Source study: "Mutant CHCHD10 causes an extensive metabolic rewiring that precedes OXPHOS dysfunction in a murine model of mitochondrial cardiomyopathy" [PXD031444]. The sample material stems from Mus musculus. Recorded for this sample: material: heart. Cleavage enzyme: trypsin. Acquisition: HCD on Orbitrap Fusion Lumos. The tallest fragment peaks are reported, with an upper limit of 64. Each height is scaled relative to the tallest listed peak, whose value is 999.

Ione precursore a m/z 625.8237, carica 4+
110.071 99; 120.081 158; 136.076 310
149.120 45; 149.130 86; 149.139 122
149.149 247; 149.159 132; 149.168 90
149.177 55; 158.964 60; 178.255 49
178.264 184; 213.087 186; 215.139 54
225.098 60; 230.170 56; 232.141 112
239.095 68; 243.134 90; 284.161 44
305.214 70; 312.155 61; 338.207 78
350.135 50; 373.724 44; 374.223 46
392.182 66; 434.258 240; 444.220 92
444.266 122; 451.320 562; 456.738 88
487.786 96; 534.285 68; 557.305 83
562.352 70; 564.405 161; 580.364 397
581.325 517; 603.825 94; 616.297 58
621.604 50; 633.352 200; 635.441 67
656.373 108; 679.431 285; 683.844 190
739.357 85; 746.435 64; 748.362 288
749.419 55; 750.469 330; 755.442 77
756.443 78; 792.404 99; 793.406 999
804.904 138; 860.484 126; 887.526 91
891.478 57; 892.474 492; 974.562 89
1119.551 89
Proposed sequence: [TMTpro]-EFPDVLEC[Carbamidomethyl]TMSHAVEK[TMTpro]
ID confidence: very high, 99%
Other candidates: none close
PTMs: a TMTpro tag on the N-terminus, carbamidomethylation on C8 and a TMTpro tag on K16 | Chemical formula: C97[13C]14H176N22[15N]4O34S2 | Calculated mass: 2499.2635 Da | Precursor error: +0.9 ppm | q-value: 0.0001 | Protein match: Glutamate--cysteine ligase regulatory subunit (Gclm, O09172) | Protein's organism: Mus musculus | Order taken from the database: P3-D4, T9-M10
Matched peaks:
imm. H	110.071
imm. F	120.081
internal PD	213.087
internal LE-CO	215.139
internal SH	225.098
internal LE	243.134
whole tag	305.214
internal PDV	312.155
b1	434.258
y5^2	444.266
y1	451.320
y6^2	487.786
y2-H2O	562.352
y2	580.364
b2	581.325
y8^2	603.825
y3	679.431
y9^2	683.844
y10-H2O^2	739.357
y10^2	748.362
y4	750.469
b4	793.406
y11^2	804.904
y5	887.526
b5	892.474
y6	974.562